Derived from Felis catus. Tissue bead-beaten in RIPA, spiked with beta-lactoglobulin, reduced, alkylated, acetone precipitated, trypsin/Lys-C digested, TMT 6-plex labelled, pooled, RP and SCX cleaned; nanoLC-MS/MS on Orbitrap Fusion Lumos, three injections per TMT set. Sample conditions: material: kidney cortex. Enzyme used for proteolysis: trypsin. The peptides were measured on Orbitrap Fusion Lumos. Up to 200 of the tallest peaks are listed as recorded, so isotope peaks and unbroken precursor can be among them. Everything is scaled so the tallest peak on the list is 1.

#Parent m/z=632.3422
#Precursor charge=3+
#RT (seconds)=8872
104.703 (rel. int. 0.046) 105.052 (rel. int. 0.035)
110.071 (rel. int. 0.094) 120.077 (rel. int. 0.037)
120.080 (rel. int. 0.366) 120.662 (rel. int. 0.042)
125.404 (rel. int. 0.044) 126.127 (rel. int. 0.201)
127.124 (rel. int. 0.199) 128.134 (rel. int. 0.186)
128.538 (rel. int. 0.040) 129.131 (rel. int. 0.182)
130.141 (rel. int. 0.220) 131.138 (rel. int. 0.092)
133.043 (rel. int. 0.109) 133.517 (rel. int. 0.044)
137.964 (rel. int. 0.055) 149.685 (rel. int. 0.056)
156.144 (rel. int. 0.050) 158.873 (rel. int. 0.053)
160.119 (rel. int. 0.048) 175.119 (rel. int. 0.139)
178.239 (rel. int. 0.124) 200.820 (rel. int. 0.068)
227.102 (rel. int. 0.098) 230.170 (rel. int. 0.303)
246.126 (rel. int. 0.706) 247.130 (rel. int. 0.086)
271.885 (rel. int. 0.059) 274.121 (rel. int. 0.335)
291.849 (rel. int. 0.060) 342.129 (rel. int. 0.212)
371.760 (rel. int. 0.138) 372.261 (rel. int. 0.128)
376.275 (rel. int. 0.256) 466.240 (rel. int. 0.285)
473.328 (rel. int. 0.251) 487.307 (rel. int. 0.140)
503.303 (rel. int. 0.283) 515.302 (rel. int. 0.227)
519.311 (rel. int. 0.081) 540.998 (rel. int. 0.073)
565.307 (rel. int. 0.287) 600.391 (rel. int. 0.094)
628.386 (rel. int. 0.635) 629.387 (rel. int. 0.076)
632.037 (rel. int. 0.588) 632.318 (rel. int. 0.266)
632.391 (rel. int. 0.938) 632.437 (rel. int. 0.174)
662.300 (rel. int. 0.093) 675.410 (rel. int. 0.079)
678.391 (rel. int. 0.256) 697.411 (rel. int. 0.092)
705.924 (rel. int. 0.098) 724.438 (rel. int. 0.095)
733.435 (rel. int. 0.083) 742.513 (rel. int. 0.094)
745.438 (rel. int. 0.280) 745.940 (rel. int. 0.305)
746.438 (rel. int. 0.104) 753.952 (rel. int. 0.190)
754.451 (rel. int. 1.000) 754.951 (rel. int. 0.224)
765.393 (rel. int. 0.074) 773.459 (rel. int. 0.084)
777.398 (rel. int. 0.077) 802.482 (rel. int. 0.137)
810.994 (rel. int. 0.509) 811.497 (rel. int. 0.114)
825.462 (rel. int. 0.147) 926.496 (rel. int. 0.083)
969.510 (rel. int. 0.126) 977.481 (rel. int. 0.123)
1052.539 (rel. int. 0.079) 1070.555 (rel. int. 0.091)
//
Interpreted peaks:
175.119 → y1 +R
466.240 → y4 +GYA
565.307 → y5 +V
678.391 → y6 +I
825.462 → y7 +F
515.302 → b3 +[TMT6plex]-DGL
628.386 → b4 +L
969.510 → b7 +PED
1070.555 → b8 +T
1052.539 → b8-H2O
487.307 → a3
600.391 → a4
342.129 → int. PED
120.080 → immonium F
230.170 → whole tag
126.127 → tag reporter
127.124 → tag reporter
128.134 → tag reporter
129.131 → tag reporter
130.141 → tag reporter
131.138 → tag reporter
629.387 → b4 M+1
Top candidate: [TMT6plex]-DGLLPEDTFIVGYAR (99%)
Modified residues: a TMT 6/10/11-plex tag on the N-terminus | Monoisotopic mass: 1894.0039 Da | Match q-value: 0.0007 | From protein: Glucose-6-phosphate 1-dehydrogenase (G6PD, A0ABI7VT67) | Residues: 98-112 | Species: Felis catus | Measured neutral mass: 1894.005 Da